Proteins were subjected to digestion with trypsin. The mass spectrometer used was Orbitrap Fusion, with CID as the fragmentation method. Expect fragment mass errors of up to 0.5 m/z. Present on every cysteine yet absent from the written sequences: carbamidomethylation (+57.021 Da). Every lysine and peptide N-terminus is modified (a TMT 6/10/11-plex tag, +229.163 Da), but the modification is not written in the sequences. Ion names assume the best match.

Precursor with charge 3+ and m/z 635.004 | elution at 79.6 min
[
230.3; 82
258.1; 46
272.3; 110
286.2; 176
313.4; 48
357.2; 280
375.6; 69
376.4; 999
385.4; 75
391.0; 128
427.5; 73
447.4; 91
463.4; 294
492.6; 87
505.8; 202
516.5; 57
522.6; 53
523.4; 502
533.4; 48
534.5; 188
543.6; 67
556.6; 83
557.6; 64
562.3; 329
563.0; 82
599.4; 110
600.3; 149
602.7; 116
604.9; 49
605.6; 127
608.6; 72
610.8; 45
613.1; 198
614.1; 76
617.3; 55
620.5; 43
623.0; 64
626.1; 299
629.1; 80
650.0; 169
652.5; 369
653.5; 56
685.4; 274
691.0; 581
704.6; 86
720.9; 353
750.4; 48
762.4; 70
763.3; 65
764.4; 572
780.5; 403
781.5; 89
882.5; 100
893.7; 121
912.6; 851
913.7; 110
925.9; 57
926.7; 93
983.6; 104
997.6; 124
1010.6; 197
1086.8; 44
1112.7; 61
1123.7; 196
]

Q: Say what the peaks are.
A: 376.4 [y1]; 523.4 [y2]; 780.5 [y4]; 652.5 [y3]; 562.3 [b7²⁺ or y7²⁺]; 626.1 [y8²⁺]; 505.8 [b6²⁺]; 1010.6 [b6]; 1123.7 [b7]; 391.0 [y4²⁺]; 893.7 [y5]; 882.5 [b5]; 447.4 [y5²⁺]; 629.1 [parent-H2O³⁺]; 653.5 [b3]

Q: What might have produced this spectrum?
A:
  M(ox)FEQTQIQEFK (0.99)

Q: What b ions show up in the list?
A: b3, b5, b6 and b7.

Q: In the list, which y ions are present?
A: y1, y2, y3, y4, y5 and y8.